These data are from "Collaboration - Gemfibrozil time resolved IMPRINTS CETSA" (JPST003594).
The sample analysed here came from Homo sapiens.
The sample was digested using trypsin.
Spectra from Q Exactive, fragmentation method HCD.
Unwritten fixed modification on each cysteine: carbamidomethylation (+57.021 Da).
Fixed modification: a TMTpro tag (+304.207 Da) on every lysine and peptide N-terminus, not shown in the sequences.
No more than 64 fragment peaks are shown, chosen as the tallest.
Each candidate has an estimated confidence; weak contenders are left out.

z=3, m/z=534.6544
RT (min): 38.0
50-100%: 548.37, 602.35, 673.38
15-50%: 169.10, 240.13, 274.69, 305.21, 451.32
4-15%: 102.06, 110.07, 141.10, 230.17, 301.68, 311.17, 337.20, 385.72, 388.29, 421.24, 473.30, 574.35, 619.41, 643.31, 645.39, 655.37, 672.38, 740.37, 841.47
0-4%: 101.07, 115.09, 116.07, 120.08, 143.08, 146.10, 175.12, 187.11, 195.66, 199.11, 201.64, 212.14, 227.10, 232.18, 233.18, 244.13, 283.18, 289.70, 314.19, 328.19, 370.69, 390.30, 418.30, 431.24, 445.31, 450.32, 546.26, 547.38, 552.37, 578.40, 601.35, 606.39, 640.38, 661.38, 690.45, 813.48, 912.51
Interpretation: PAEAPAAAAPK
Chance of being right: 99%
Not ruled out: -
Monoisotopic mass: 1600.9434 Da; Mass error: -1.3 ppm; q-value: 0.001; Protein: Dihydrolipoyllysine-residue succinyltransferase component of 2-oxoglutarate dehydrogenase complex, mitochondrial (DLST, P36957); Residues: 155-165; Taxon: Homo sapiens; Measured neutral mass: 1600.941 Da; Stretches of unproven order: P1-A2, P5-A6
Interpreted peaks: imm. E 102.06, int(AA-CO) 115.09, int(AP-CO) 141.10, int(AA) 143.08, int(AP) 169.10, int(APA) 240.13, y2^2+ 274.69, cleaved tag 305.21, int(APAA) 311.17, a2 445.31, y1 451.32, b2 473.30, y2 548.37, a3 574.35, b3 602.35, y3 619.41, a4 645.39, b4-H2O 655.37, b4 673.38, y4 690.45, a6 813.48, b6 841.47, b7 912.51